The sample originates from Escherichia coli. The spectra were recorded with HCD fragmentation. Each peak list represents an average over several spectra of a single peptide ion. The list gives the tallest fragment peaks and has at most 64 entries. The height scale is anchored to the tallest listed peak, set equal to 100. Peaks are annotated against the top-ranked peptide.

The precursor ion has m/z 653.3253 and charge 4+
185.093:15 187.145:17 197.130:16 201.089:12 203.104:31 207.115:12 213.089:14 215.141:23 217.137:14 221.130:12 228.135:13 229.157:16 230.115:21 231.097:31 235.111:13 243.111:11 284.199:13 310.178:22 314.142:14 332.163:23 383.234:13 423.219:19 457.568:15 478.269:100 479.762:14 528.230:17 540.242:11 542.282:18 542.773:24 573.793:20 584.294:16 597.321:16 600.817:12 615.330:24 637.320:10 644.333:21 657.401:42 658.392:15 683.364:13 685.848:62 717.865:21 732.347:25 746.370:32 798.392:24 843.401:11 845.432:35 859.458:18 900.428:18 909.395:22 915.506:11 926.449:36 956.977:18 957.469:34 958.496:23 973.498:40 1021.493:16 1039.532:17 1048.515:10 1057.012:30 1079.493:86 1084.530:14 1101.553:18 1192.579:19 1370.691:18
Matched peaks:
y(5) 584.294
y(6) 683.364
y(7) 798.392
y(8) 926.449
y(9) 1039.532
y(11)^2+ 637.320
y(12) 1370.691
y(12)^2+ 685.848
y(12)^3+ 457.568
y(17)^2+ 957.469
internal-PDT 314.142
internal-PSF 332.163
internal-PDTVD 528.230
Top hit: GNLPDTVDIDSIPSFIQDVNTHGR
Reliability: good
Taxon: Escherichia coli | Order not shown by the fragments: G1-V7, D8-I12, S14-F15, N20-R24